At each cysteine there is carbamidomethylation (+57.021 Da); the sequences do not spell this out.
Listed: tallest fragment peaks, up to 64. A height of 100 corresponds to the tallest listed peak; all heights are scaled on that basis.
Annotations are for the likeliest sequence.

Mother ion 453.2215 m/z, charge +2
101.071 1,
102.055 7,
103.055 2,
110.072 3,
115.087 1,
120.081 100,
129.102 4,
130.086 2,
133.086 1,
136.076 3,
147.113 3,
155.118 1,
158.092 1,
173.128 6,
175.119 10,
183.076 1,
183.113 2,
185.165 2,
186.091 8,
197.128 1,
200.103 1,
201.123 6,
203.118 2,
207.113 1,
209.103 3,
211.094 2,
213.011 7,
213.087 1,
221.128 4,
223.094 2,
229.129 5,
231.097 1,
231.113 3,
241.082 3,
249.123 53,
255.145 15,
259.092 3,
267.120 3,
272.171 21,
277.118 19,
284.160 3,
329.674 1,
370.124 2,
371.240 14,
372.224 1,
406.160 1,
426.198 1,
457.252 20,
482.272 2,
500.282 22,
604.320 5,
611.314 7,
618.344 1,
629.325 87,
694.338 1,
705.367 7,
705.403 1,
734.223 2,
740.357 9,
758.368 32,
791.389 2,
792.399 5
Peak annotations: 102.055 -> Imm-E; 120.081 -> Imm-F; 158.092 -> y1-NH3; 175.119 -> y1; 197.128 -> VP internal; 231.097 -> EE-CO internal; 241.082 -> EE-H2O internal; 249.123 -> a2; 255.145 -> y2-NH3; 259.092 -> EE internal; 272.171 -> y2; 277.118 -> b2; 371.240 -> y3; 406.160 -> b3; 482.272 -> y4-H2O; 500.282 -> y4; 611.314 -> y5-H2O; 629.325 -> y5; 740.357 -> y6-H2O; 758.368 -> y6
Best match: FEEEVPR, probability 99%
Elemental formula: C40H60N10O14 | Error: -0.7 ppm | Explained intensity: 75% | Bonds covered: 6 of 6 | Organism: Homo sapiens | Measured neutral mass: 904.428 Da

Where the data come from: The sample was prepared from Homo sapiens. Nanotrap immunoprecipitation from Triton lysates, short SDS-PAGE, Coomassie, in-gel tryptic digestion; Easy-nLC 1200 C18 60 min gradient, Q Exactive HF positive mode top-7 HCD DDA; MaxQuant label-free quantification. Recorded for this sample: strain: U2OS; material: cell lysate pull-down (bound fraction); extract: nanotrap immunoprecipitation. Proteolysis: trypsin. Acquired on Q Exactive HF. These are deconvoluted peaks, so an ion of higher charge, the precursor included, can appear at its 1+ m/z.